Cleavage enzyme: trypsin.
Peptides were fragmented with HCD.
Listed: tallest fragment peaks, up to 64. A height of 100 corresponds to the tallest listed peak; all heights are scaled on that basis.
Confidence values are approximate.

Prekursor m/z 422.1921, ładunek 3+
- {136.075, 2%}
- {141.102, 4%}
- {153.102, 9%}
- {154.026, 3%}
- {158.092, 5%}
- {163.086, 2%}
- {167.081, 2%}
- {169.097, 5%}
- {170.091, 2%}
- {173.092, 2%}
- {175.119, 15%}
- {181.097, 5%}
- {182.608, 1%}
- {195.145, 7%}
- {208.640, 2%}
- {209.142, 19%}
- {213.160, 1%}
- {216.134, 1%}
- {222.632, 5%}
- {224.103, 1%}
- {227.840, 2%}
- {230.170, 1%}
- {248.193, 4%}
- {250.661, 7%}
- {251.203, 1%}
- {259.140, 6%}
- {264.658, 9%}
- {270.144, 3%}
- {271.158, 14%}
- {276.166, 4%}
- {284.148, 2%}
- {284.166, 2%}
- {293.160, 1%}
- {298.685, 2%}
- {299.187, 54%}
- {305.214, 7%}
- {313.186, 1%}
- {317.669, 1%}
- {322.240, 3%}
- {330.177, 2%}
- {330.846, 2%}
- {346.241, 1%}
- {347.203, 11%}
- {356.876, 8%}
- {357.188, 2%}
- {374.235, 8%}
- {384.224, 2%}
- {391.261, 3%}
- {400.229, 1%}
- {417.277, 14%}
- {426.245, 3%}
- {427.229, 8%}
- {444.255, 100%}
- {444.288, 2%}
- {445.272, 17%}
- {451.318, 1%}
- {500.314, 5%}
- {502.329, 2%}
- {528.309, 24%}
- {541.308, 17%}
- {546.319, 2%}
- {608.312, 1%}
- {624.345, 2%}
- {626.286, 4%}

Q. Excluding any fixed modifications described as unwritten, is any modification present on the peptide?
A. Reportable modification: yes; a TMTpro tag on the N-terminus, phosphorylation on S1 and phosphorylation on T3.

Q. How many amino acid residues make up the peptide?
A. A total of 8 residues.

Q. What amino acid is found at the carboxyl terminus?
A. It is arginine (R).

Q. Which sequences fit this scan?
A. {"(+304.21)-S(+79.97)AT(+79.97)PPATR": 0.99}

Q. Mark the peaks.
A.
141.102  PA-CO internal
158.092  y1-NH3
169.097  PA internal
173.092  AT internal
175.119  y1
222.632  y4 2+
259.140  y2-NH3
270.144  PAT internal
271.158  y5 2+
276.166  y2
305.214  cleaved tag
330.177  y3-NH3
347.203  y3
426.245  y4-H2O
427.229  y4-NH3
444.255  y4
445.272  b2-H3PO4
541.308  y5
624.345  y6-H3PO4
626.286  b3-H3PO4